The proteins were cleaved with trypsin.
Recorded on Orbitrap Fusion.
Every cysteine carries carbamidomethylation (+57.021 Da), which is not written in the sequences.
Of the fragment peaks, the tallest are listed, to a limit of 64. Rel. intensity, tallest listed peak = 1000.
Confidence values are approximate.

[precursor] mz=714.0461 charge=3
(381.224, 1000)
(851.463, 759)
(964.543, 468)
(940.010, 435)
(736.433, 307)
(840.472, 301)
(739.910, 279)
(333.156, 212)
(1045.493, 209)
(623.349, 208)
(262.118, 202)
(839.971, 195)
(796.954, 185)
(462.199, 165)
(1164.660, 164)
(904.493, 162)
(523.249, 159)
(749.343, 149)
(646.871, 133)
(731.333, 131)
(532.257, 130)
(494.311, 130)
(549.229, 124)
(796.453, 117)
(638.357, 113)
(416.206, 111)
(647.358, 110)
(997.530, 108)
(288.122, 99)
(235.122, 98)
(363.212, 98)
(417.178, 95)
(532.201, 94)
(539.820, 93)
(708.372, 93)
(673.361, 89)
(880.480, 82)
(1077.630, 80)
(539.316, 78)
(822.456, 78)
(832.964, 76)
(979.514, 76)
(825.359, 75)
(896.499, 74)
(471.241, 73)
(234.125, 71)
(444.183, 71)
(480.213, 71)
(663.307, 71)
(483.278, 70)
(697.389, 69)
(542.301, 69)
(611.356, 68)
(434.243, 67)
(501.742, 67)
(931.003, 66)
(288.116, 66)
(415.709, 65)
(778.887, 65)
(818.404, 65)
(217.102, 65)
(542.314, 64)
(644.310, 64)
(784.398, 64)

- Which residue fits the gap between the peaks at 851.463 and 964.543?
  Observed difference: 113.080. Matching residue: leucine or isoleucine (L/I). Residue mass: 113.084.

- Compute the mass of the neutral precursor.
  From (m/z − 1.00728) × 3 we get 2139.116 Da.

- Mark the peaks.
  381.224: y3 +PHK; 494.311: y4 +I; 623.349: y5 +E; 736.433: y6 +L; 851.463: y7 +D; 964.543: y8 +L; 1077.630: y9 +L; 539.316: y9++; 1164.660: y10 +S; 646.871: y11++ +Q; 739.910: y13++ +SV; 796.453: y14++ +L; 839.971: y15++ +S; 904.493: y16++ +E; 940.010: y17++ +A; 262.118: b2 +FN; 333.156: b3 +A; 462.199: b4 +E; 549.229: b5 +S; 749.343: b7 +LS; 363.212: y3-H2O; 638.357: y11-NH3++; 931.003: y17-H2O++; 444.183: b4-H2O; 532.201: b5-NH3; 644.310: b6-H2O; 731.333: b7-H2O; 1045.493: b10-H2O; 234.125: a2; 708.372: parent-NH3+++; 288.116: internal AES; 471.241: internal LDLE; 539.820: y9++ isotope; 796.954: y14++ isotope; 840.472: y15++ isotope

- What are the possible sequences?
  - FNAESLSVQSLLDLEIPHK (prob. 0.99)